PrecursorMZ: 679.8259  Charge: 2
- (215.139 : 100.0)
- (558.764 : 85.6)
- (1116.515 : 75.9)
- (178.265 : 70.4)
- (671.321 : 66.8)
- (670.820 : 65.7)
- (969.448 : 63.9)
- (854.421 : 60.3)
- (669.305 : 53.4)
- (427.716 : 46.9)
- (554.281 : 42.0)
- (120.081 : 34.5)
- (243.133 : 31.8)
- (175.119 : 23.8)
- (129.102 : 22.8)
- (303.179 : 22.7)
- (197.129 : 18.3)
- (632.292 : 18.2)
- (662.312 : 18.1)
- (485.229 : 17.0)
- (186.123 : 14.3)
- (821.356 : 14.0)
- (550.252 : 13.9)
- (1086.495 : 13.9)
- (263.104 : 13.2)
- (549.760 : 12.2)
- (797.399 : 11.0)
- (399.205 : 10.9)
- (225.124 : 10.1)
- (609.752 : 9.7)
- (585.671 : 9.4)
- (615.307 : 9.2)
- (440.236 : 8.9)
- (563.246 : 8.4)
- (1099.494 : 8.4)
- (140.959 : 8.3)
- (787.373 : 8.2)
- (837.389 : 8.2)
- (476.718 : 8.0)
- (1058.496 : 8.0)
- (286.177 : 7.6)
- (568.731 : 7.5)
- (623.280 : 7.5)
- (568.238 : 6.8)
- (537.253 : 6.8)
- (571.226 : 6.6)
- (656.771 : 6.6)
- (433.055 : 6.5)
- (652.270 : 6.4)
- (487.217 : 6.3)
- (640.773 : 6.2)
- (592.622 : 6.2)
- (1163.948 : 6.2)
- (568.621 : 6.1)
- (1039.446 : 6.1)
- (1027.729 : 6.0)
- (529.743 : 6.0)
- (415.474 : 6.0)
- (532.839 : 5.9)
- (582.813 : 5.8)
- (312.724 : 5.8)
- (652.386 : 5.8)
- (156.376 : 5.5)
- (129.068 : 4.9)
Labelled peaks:
175.119: y1 +R
303.179: y2 +Q
440.236: y3 +H
554.281: y4 +N
669.305: y5 +D
797.399: y6 +K
399.205: y6^2
854.421: y7 +G
427.716: y7^2
969.448: y8 +D
485.229: y8^2
1116.515: y9 +F
558.764: y9^2
615.307: y10^2 +I
243.133: b2 +EI
537.253: y4-NH3
837.389: y7-NH3
476.718: y8-NH3^2
1099.494: y9-NH3
549.760: y9-H2O^2
550.252: y9-NH3^2
225.124: b2-H2O
487.217: b4-H2O
787.373: b7-H2O
1039.446: b9-NH3
215.139: a2
670.820: p-H2O^2
671.321: p-NH3^2
186.123: int. GK
263.104: int. FD
120.081: imm F
Putative peptide: EIFDGKDNHQR
Est. probability: 99%
Elemental formula: C57H87N19O20
Calculated mass: 1357.6375 Da
Mass error: -0.2 ppm
Bonds covered: 10 of 10
Precursor neutral mass: 1357.637 Da
Order not shown by the fragments: none

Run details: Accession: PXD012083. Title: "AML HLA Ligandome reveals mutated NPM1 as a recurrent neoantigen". The sample comes from Homo sapiens. Peptides analyzed as is, no protease digest. Precursor fragmentation: HCD.